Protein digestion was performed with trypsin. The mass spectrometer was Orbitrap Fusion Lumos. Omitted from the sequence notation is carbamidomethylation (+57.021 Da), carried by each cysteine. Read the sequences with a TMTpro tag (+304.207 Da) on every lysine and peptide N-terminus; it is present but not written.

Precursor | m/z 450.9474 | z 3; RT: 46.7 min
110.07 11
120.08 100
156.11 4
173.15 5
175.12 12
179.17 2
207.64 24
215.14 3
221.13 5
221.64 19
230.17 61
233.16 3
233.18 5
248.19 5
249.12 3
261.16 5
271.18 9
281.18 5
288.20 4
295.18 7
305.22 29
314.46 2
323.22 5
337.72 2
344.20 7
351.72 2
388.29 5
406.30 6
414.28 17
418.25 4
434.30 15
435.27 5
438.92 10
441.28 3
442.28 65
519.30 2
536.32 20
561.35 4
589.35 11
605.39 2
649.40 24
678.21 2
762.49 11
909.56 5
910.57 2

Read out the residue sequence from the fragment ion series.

The precursor, m/z 450.9474 with charge state 3+, has neutral mass 1349.820 Da.

Series: y; read from: C-terminus; start: water plus a proton (19.018):
y1 175.12: +156.10 = R
y2 288.20: +113.08 = L/I
y3 435.27: +147.07 = F
y4 536.32: +101.05 = T
y5 649.40: +113.08 = L/I
y6 762.49: +113.09 = L/I
y7 909.56: +147.07 = F
Step from the final y ion to the whole peptide (MH+): 441.27 = H with the terminal +304.21

Reading from the N-terminal end, the b series starts at a proton (1.007):
b1 442.28: +441.27 = H with the terminal +304.21
b2 589.35: +147.07 = F

Matched to HFLLTFIR, 1349.814 Da calc. The ladders do not distinguish L from I.

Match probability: 99%
Assignments:
imm(H) 110.07
imm(F) 120.08
y1 175.12
int. LT 215.14
int. TF-CO 221.13
b1²⁺ 221.64
int. TF 249.12
int. FL 261.16
y2-NH3 271.18
y2 288.20
b2²⁺ 295.18
cleaved tag 305.22
b3²⁺ 351.72
a1 414.28
y3-NH3 418.25
y3 435.27
b1 442.28
y4-NH3 519.30
y4 536.32
a2 561.35
b2 589.35
y5 649.40
y6 762.49
y7 909.56